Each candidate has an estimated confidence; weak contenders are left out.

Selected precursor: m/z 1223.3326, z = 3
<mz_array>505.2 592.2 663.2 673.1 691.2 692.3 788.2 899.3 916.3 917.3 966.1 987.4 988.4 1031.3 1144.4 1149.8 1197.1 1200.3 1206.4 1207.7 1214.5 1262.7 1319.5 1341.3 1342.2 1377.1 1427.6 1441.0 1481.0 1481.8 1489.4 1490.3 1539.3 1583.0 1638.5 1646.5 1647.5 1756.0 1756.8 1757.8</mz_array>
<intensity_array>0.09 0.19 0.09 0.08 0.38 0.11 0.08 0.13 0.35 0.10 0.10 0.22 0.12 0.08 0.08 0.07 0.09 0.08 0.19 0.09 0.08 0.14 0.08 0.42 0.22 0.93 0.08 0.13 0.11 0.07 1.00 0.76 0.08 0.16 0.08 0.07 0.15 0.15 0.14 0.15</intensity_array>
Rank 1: no confident match

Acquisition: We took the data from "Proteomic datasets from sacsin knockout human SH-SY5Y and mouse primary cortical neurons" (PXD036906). Source species: Mus musculus. Peptides were generated by digestion with trypsin. Fragmented by CID. Low-resolution MS/MS; allow 0.5 m/z on fragment masses.